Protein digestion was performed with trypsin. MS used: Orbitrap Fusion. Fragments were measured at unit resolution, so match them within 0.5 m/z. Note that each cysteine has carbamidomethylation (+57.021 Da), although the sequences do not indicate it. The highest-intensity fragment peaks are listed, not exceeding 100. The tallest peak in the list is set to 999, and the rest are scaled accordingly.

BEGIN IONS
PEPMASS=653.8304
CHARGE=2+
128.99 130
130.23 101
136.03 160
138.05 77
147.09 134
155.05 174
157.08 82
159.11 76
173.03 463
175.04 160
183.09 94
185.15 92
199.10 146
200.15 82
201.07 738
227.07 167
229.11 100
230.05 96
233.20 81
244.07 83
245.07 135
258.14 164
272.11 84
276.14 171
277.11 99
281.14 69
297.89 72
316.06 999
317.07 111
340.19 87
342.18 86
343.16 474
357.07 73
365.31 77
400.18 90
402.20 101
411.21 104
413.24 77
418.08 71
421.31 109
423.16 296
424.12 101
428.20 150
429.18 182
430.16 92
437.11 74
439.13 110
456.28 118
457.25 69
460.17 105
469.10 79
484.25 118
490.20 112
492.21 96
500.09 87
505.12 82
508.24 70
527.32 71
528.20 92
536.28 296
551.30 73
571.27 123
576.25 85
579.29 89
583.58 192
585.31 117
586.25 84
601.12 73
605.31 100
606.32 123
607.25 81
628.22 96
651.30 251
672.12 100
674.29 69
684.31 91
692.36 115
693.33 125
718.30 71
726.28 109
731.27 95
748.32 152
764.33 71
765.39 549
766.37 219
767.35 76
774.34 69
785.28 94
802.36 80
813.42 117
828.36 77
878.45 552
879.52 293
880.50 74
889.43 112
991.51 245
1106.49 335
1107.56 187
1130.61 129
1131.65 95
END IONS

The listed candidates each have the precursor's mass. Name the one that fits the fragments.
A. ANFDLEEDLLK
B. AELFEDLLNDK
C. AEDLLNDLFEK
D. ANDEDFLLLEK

C, that is, AEDLLNDLFEK. Matched b and y fragment ions: 2 for A, 4 for B, 12 for C and 5 for D.

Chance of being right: 0.99
Ions assigned:
147.09: y1 +K
276.14: y2 +E
423.16: y3 +F
536.28: y4 +L
651.30: y5 +D
765.39: y6 +N
878.45: y7 +L
991.51: y8 +L
1106.49: y9 +D
201.07: b2 +AE
316.06: b3 +D
429.18: b4 +L
258.14: y2-H2O
748.32: y6-NH3
183.09: b2-H2O
411.21: b4-H2O
173.03: a2
424.12: y3 isotope
766.37: y6 isotope
879.52: y7 isotope
1107.56: y9 isotope